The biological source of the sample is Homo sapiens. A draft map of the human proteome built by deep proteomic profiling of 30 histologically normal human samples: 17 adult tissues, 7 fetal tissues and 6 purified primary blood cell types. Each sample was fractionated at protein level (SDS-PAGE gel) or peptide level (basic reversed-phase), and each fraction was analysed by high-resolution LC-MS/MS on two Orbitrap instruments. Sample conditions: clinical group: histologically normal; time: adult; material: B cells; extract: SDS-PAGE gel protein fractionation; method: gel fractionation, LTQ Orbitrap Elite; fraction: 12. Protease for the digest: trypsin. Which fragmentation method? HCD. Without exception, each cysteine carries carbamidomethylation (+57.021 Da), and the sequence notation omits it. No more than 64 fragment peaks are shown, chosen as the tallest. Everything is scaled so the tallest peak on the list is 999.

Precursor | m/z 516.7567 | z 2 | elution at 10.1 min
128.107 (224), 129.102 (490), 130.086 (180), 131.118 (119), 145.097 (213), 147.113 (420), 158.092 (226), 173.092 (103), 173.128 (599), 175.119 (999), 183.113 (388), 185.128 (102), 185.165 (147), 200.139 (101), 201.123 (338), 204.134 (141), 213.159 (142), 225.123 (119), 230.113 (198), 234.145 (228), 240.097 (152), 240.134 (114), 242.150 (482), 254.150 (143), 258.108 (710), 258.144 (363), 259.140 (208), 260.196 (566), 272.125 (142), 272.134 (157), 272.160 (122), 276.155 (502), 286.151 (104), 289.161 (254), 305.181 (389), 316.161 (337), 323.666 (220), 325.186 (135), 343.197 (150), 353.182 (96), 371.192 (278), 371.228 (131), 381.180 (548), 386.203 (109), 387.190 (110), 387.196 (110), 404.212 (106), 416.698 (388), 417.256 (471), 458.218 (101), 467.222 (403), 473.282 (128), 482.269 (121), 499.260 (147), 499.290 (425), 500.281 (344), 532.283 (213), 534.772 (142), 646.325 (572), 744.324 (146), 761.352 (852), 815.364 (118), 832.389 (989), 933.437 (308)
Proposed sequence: VTAN[Deamidated]NDKNR
Assignment confidence: high
Other possibilities: none
Modified residues: deamidation on N4
Monoisotopic mass: 1031.4996 Da
Precursor error: -0.7 ppm
Explained intensity: 50%
Bonds covered: 8 of 8
Protein's organism: Homo sapiens
Precursor neutral mass: 1031.499 Da
Order taken from the database: none
Fragment ions: {"145.097": "TA-28 internal", "158.092": "y1-17", "173.092": "TA internal", "173.128": "a2", "175.119": "y1", "183.113": "b2-18", "201.123": "b2", "254.150": "b3-18", "272.134": "y2-17", "272.160": "b3", "289.161": "y2", "323.666": "y5(2+)", "381.180": "y6(2+)", "387.190": "b4", "416.698": "y7(2+)", "417.256": "y3", "458.218": "y8-18(2+)", "467.222": "y8(2+)", "532.283": "y4", "646.325": "y5", "744.324": "y6-17", "761.352": "y6", "815.364": "y7-17", "832.389": "y7", "933.437": "y8"}